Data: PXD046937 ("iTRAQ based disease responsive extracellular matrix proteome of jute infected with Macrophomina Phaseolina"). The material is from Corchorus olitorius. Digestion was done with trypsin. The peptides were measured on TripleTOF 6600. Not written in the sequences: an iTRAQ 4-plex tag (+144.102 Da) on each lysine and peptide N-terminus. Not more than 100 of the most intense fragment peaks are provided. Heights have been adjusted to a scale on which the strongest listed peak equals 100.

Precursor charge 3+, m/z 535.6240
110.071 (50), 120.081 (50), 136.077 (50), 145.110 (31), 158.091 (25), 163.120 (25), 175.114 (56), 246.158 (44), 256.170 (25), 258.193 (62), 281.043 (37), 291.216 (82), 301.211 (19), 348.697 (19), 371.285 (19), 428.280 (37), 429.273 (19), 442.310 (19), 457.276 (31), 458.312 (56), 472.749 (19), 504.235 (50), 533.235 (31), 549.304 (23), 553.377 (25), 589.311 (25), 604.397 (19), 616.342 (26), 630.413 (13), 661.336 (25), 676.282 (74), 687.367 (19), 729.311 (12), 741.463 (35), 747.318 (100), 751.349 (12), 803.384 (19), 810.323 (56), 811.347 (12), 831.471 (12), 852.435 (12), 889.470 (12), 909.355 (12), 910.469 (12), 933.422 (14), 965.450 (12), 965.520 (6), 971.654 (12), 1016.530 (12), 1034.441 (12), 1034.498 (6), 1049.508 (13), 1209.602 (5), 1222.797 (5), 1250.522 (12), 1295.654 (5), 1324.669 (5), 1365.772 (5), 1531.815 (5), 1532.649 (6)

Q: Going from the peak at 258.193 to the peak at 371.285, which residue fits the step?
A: The gap is 113.092, which matches leucine or isoleucine (L/I), residue mass 113.084.

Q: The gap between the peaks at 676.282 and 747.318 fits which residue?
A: Measured gap 71.036 versus residue mass 71.037: a match to alanine (A).

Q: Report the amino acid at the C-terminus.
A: R, that is, arginine.

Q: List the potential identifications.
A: LLSITSVAGDEEAR (99%)

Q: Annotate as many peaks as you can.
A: y1 175.114, y2 246.158, y4 504.235, y6 676.282, y7 747.318, y9 933.422, y10 1034.498, b1 258.193, b2 371.285, b3 458.312, y1-17 158.091, y7-18 729.311, b4-18 553.377, b6-18 741.463, whole tag 145.110

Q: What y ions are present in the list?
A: y1, y2, y4, y6, y7, y9 and y10.

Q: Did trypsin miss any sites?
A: Missed sites: 0.

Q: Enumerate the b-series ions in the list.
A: b1, b2 and b3.